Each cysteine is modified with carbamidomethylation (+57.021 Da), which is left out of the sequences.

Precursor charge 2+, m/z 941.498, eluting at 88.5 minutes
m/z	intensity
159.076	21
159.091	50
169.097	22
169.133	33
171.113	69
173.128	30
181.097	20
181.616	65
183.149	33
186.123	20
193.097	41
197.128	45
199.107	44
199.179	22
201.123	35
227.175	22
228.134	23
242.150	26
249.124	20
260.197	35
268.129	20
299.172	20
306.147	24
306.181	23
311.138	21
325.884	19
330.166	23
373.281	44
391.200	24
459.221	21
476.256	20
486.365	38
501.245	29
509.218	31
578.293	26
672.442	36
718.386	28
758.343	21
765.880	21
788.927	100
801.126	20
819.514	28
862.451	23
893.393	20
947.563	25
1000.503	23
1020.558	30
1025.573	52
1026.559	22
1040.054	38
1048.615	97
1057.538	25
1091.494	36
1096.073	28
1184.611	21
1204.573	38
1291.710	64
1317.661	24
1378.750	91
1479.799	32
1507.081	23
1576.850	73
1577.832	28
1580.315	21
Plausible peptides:
1. TGFPTSGWTQFWILLK (confident)
Modifications: none; Molecular formula: C93H132N20O22; Bonds covered: 12 of 15; Protein's organism: Drosophila melanogaster; Precursor neutral mass: 1880.981 Da
What each peak is: {"159.076": "b2", "159.091": "imm(W)", "260.197": "y2", "306.147": "b3", "373.281": "y3", "486.365": "y4", "672.442": "y5", "788.927": "y13++", "819.514": "y6", "862.451": "y14++", "947.563": "y7", "1048.615": "y8", "1291.710": "y10", "1378.750": "y11", "1479.799": "y12", "1576.850": "y13"}

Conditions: The sample was taken from Drosophila melanogaster. TurboID proximity labeling in Drosophila ovaries was used to map the proximal proteome of the piRNA biogenesis endoribonuclease Zucchini (Zuc). Biotinylated peptides from ovaries expressing Zuc-TurboID were compared with a control TurboID construct, here a nuclear export signal (NES) TurboID. The sample: material: ovary; genotype: transgenic Zucchini-TurboID; treatment: bait: Zucchini-TurboID; extract: streptavidin-enriched biotinylated peptides. Proteolysis was carried out with trypsin. Note that the data were acquired on Orbitrap Eclipse with HCD fragmentation.